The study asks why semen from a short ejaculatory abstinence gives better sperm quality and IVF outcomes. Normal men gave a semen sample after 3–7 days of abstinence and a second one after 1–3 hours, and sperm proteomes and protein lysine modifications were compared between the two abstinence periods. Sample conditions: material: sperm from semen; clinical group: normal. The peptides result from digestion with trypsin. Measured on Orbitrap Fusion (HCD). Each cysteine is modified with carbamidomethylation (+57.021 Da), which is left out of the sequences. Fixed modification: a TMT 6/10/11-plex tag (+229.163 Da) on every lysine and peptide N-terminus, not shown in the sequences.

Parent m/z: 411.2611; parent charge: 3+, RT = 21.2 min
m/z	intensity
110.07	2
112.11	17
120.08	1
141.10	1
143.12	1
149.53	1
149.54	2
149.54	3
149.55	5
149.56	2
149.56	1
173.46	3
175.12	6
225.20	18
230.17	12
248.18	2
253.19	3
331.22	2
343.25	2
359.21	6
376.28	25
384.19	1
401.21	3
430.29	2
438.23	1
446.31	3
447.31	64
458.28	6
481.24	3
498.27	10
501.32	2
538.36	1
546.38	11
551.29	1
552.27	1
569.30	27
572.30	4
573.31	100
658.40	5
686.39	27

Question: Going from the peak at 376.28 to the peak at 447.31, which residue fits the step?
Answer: The gap equals 71.03 and corresponds to alanine (A), which has a residue mass of 71.04.

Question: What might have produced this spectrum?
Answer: EVDIVAK - 99%

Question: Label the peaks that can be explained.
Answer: 376.28: y1 | 447.31: y2 | 546.38: y3 | 359.21: b1 | 458.28: b2 | 573.31: b3 | 686.39: b4 | 331.22: a1 | 430.29: a2 | 658.40: a4 | 230.17: cleaved tag

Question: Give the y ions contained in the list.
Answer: y1, y2 and y3.

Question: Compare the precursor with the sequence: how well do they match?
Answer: The error is +2.1 ppm relative to the theoretical m/z of 411.2603.

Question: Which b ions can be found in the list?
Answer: b1, b2, b3 and b4.

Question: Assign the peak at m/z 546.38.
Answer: The signal at m/z 546.38 is annotated y3: the last 3 residues (VAK), charge 1+.